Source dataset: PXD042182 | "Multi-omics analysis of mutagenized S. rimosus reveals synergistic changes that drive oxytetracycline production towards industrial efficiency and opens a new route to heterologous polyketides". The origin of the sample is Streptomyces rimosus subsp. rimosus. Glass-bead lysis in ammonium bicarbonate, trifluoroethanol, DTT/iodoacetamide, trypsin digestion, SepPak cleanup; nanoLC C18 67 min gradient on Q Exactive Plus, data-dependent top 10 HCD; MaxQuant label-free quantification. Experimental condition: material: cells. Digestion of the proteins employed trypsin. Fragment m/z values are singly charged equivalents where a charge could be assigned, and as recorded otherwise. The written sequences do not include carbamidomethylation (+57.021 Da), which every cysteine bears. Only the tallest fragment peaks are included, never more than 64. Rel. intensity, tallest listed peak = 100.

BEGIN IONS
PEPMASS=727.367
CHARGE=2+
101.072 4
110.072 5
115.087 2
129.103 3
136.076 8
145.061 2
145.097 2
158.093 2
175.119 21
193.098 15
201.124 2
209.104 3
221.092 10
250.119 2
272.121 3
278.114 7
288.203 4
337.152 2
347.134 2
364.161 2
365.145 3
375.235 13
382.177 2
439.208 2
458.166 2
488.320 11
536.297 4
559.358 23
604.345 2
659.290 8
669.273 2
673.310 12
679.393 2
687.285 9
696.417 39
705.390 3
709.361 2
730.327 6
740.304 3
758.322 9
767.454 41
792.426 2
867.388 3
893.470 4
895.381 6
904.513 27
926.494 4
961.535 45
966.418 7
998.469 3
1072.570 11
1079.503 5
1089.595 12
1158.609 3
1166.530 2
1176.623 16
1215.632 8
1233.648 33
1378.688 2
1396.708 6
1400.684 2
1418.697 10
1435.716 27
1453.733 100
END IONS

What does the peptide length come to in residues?
14 residues in total.

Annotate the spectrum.
175.119 → y1+ +R
288.203 → y2+ +L
375.235 → y3+ +S
488.320 → y4+ +L
559.358 → y5+ +A
696.417 → y6+ +H
767.454 → y7+ +A
904.513 → y8+ +H
961.535 → y9+ +G
1089.595 → y10+ +Q
1176.623 → y11+ +S
1233.648 → y12+ +G
1396.708 → y13+ +Y
221.092 → b2+ +GY
278.114 → b3+ +G
365.145 → b4+ +S
687.285 → b7+ +QGH
758.322 → b8+ +A
895.381 → b9+ +H
966.418 → b10+ +A
1079.503 → b11+ +L
1166.530 → b12+ +S
158.093 → y1-NH3+
679.393 → y6-NH3+
1072.570 → y10-NH3+
536.297 → y10-H2O++
1158.609 → y11-H2O+
1215.632 → y12-H2O+
1378.688 → y13-H2O+
347.134 → b4-H2O+
669.273 → b7-H2O+
193.098 → a2+
250.119 → a3+
337.152 → a4+
659.290 → a7+
730.327 → a8+
867.388 → a9+
1453.733 → precursor+
145.061 → internal GS
201.124 → internal LS
209.104 → internal HA
101.072 → Q immonium
110.072 → H immonium
136.076 → Y immonium

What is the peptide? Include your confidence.
GYGSQGHAHALSLR
P(correct): 99%
Other contenders: none

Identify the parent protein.
Ketol-acid reductoisomerase (NADP(+)) (ilvC, A0ABY3YYL1), residues 24 to 37.